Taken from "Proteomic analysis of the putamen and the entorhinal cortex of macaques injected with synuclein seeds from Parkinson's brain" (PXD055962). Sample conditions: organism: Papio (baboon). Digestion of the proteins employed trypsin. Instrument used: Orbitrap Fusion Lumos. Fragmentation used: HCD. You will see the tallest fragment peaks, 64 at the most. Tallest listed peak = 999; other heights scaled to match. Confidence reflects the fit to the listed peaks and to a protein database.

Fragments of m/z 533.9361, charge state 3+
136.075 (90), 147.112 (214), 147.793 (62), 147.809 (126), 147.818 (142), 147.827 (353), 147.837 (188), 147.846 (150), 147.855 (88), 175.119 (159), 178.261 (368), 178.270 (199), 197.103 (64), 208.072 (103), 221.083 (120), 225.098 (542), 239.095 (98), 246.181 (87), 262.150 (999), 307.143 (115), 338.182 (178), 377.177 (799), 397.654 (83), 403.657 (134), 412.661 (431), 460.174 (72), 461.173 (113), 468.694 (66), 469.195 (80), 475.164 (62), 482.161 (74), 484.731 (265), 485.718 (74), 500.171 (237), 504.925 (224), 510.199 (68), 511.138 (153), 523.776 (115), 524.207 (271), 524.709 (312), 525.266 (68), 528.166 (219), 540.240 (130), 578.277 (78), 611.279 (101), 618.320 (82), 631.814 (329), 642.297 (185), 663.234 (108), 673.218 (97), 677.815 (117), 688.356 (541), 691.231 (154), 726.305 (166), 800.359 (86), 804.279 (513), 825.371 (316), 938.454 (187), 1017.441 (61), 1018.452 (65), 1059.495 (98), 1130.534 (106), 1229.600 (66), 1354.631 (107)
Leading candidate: SHISETRDEVEAVK (prob. 85%)
PTMs: none | Monoisotopic mass: 1598.7900 Da | Precursor mass error: -2.2 ppm | Explained intensity: 22% | From protein: Guanine deaminase (GDA, A0A8I5MZX5) | Precursor neutral mass: 1598.786 Da | Termini: one end was not made by the enzyme
Fragment assignments:
- y1, 147.112
- y2, 246.181
- y9++, 523.776
- y11++, 631.814
- y12++, 688.356
- y13+++, 504.925
- b2, 225.098
- b3, 338.182
- b11++, 642.297
- b12, 1354.631
- b12++, 677.815
- a2, 197.103